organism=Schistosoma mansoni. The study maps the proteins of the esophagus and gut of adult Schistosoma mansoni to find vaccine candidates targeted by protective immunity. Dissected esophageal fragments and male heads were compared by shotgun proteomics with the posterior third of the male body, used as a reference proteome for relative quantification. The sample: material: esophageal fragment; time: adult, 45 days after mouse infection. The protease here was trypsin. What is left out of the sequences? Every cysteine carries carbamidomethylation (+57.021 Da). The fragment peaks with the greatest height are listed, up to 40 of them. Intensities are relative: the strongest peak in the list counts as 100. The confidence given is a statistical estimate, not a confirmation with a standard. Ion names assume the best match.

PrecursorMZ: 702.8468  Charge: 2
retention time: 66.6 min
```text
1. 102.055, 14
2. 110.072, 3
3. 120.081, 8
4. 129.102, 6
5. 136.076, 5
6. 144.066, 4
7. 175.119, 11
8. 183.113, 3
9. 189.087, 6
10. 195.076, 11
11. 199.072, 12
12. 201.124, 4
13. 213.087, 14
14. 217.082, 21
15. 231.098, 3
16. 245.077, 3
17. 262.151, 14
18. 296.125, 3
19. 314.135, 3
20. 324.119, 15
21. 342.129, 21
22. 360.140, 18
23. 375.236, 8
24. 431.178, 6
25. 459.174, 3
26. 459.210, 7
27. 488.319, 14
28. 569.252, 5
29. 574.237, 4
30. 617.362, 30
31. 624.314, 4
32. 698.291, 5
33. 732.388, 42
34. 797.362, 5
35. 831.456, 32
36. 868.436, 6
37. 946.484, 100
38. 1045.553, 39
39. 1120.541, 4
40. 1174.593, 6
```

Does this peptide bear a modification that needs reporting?
Yes. Modification(s): acetylation on the N-terminus.

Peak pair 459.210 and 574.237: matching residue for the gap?
Peak-to-peak difference 115.027; matches aspartate (D), residue mass 115.027.

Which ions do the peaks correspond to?
imm(E) at 102.055, b1 at 144.066, y1 at 175.119, int IS-H2O at 183.113, int SE-CO at 189.087, int SE-H2O at 199.072, int IS at 201.124, b2-H2O at 213.087, int SE at 217.082, b2 at 231.098, int DE at 245.077, y2 at 262.151, b3-H2O at 342.129, b3 at 360.140, y3 at 375.236, int SEVD at 431.178, int DVDE at 459.174, b4 at 459.210, y4 at 488.319, b5 at 574.237, y5 at 617.362, y6 at 732.388, y7 at 831.456, y8 at 946.484, y9 at 1045.553, y10 at 1174.593

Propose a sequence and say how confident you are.
  [Acetyl]-TSEVDVDELISR [99%]
Probably mixed in: LHPEFPFIEAEVEYACR, 3+, precursor 703.00. Ions: y4 at 569.252, b5 at 624.314, y5 at 698.291, y6 at 797.362, b7 at 868.436